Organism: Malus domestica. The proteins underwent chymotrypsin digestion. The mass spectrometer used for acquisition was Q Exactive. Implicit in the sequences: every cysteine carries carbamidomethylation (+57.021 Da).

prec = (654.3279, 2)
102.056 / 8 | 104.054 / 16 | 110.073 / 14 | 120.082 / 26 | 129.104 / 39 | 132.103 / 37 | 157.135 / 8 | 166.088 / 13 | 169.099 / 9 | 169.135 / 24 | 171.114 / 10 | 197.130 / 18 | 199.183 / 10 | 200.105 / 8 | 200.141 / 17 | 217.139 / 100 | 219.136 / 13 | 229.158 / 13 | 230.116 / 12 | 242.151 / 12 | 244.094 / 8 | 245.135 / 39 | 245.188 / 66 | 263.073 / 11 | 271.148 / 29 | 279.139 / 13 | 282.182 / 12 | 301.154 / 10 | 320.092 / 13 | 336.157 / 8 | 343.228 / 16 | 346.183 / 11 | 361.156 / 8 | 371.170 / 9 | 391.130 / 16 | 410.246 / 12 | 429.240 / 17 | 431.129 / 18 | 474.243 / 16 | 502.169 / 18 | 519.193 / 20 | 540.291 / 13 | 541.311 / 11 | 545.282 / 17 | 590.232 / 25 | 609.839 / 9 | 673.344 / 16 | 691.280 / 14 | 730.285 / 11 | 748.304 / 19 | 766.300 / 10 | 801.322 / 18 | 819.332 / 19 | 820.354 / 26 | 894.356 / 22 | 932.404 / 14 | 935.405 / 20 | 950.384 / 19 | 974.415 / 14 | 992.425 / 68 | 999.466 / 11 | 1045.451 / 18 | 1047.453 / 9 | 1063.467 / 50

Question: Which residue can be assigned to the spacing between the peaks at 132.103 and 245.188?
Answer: The spacing of 113.085 matches leucine or isoleucine (L/I), whose residue mass is 113.084.

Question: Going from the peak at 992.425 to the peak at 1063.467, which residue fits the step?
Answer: The gap amounts to 71.042; the matching residue is alanine (A) at residue mass 71.037.

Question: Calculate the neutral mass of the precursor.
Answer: Take the m/z, subtract 1.00728, multiply what remains by 2, and you get 1306.641 Da.

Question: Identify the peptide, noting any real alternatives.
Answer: {"MITGAAQM(ox)DGAIL": "confident, 99%"}

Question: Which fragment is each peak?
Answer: immonium M at 104.054 | y(1) at 132.103 | int AQ at 200.105 | a(2) at 217.139 | int TGA at 230.116 | int GAI at 242.151 | int DGA at 244.094 | b(2) at 245.135 | y(2) at 245.188 | int M(ox)D at 263.073 | int TGAA at 301.154 | int M(ox)DG at 320.092 | b(3) at 346.183 | int QM(ox)D at 391.130 | b(5) at 474.243 | b(6) at 545.282 | b(7) at 673.344 | b(9) at 935.405 | b(10)-18 at 974.415 | b(10) at 992.425 | b(11)-64 at 999.466 | b(11)-18 at 1045.451 | b(11) at 1063.467

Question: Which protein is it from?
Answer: Elongation factor Tu (DVH24_031693, A0A498J2D5), residues 176 to 188 (not unique: other genes encoding it, 3).